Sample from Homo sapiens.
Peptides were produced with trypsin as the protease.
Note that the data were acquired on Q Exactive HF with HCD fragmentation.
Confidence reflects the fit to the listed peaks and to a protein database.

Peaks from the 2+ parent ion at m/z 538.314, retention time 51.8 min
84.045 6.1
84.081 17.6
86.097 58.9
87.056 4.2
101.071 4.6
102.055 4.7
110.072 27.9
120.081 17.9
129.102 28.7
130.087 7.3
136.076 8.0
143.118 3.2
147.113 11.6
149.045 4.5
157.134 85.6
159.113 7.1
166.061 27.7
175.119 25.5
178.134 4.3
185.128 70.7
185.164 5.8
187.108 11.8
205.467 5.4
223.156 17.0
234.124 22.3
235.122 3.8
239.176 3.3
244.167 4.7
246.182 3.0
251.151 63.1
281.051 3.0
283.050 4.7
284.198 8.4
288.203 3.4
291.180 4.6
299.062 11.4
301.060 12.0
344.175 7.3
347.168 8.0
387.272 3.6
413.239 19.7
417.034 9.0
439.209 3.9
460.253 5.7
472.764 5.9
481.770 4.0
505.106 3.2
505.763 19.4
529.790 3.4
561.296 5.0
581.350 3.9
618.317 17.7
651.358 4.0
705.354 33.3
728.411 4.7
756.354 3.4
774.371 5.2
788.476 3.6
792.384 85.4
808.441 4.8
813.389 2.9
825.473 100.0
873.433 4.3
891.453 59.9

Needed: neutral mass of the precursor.
(m/z − 1.00728) × 2 = 1074.613 Da.

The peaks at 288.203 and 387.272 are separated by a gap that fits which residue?
The match is valine (V): gap 99.069, residue mass 99.068.

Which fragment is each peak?
175.12  y1 +R
288.20  y2 +I
387.27  y3 +V
581.35  y4 +H[Carbamidomethyl]
291.18  y4^2
825.47  y6 +PF
413.24  y6^2
481.77  y7^2 +H
251.15  b2 +LH
808.44  y6-NH3
223.16  a2
439.21  internal-PFH[Carbamidomethyl]
651.36  internal-PFH[Carbamidomethyl]VI
86.10  immonium L/I
110.07  immonium H
120.08  immonium F

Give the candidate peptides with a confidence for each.
LHPFH[Carbamidomethyl]VIR
Estimated probability: 90%

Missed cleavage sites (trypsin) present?
No missed sites.

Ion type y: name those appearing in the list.
y1, y2, y3, y4, y6 and y7.